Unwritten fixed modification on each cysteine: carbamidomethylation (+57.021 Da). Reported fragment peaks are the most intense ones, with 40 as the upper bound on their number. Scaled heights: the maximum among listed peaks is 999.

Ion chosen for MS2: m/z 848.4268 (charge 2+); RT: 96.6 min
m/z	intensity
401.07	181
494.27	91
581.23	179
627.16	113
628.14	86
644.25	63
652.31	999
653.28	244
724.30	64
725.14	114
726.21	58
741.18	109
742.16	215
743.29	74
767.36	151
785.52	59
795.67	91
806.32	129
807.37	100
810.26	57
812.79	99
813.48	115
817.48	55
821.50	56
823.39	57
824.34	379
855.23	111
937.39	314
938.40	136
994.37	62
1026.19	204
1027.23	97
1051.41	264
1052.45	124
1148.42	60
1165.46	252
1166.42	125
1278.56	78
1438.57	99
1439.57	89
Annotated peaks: {"y(4)": 494.27, "y(5) +S": 581.23, "y(6) +A": 652.31, "y(7) +D": 767.36, "y(8) +G": 824.34, "y(9) +I": 937.39, "y(10) +N": 1051.41, "y(11) +N": 1165.46, "y(12) +L": 1278.56, "y(13) +C": 1438.57, "y(8)-H2O": 806.32, "y(11)-NH3": 1148.42, "b(3)-NH3": 401.07, "b(5)-H2O": 627.16, "b(6)-H2O": 741.18, "b(6)-NH3": 742.16, "b(7)-NH3": 855.23, "y(6) isotope": 653.28, "b(6)-NH3 isotope": 743.29, "y(9) isotope": 938.40, "y(10) isotope": 1052.45, "y(11) isotope": 1166.42, "y(13) isotope": 1439.57}
Putative peptide: QECLNNIGDASSLIR(+6.02), probability 99%
Molecular formula: C62[13C]6H116N22O26S; Monoisotopic mass: 1694.8353 Da; Bonds covered: 10 of 14; Protein match: Transportin-2 (TNPO2, O14787); Organism: Homo sapiens; Precursor neutral mass: 1694.839 Da; Order not shown by the fragments: Q1-E2, S12-R15

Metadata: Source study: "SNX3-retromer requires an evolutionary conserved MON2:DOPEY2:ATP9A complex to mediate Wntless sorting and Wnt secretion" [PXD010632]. This one is from Homo sapiens. Proteolytic enzyme: trypsin. Setup: LTQ Orbitrap Velos, CID. Low-resolution MS/MS; allow 0.5 m/z on fragment masses.